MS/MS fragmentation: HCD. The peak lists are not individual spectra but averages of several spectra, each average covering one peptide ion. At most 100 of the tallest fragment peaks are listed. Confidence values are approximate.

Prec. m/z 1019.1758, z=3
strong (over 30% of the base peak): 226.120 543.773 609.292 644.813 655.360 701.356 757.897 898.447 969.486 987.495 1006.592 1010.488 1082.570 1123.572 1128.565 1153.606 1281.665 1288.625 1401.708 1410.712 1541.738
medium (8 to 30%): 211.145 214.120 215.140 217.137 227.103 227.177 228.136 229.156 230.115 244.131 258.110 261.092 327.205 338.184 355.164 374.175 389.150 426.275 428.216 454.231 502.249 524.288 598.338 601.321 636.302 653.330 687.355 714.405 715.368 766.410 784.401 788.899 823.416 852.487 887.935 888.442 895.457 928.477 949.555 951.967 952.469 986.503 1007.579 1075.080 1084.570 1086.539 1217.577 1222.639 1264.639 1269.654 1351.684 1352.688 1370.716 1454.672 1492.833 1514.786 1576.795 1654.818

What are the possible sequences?
NHIHVLEENMALLMEQAIANEGLFYR
Probability correct: 0.99

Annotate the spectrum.
m/z 227.177: int(LL)
m/z 230.115: int(EQ-CO)
m/z 258.110: int(EQ)
m/z 261.092: int(ME)
m/z 338.184: y2
m/z 374.175: int(LME)
m/z 389.150: int(MEQ)
m/z 428.216: int(IANE)
m/z 502.249: b4
m/z 543.773: b9 2+
m/z 598.338: y4
m/z 601.321: b5
m/z 609.292: b10 2+
m/z 636.302: b11-NH3 2+
m/z 644.813: b11 2+
m/z 655.360: y5
m/z 701.356: b12 2+
m/z 714.405: b6
m/z 757.897: b13 2+
m/z 784.401: y6
m/z 823.416: b14 2+
m/z 887.935: b15 2+
m/z 888.442: b15 2+ M+1
m/z 898.447: y7
m/z 951.967: b16 2+
m/z 952.469: y8-NH3
m/z 969.486: y8
m/z 987.495: b17 2+
m/z 1082.570: y9
m/z 1086.539: b9
m/z 1153.606: y10
m/z 1217.577: b10
m/z 1264.639: y11-NH3
m/z 1281.665: y11
m/z 1288.625: b11
m/z 1401.708: b12
m/z 1410.712: y12
m/z 1514.786: b13
m/z 1541.738: y13
m/z 1654.818: y14

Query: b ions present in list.
b4, b5, b6, b9, b10, b11, b12, b13, b14, b15, b16 and b17.

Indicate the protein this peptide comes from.
Uncharacterized protein YigA (yigA, P23305), residues 63 to 88.

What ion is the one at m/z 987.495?
m/z 987.495, ion b17 2+, the first 17 residues (NHIHVLEENMALLMEQA), charge 2+.

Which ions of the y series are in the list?
y2, y4, y5, y6, y7, y8, y9, y10, y11, y12, y13 and y14.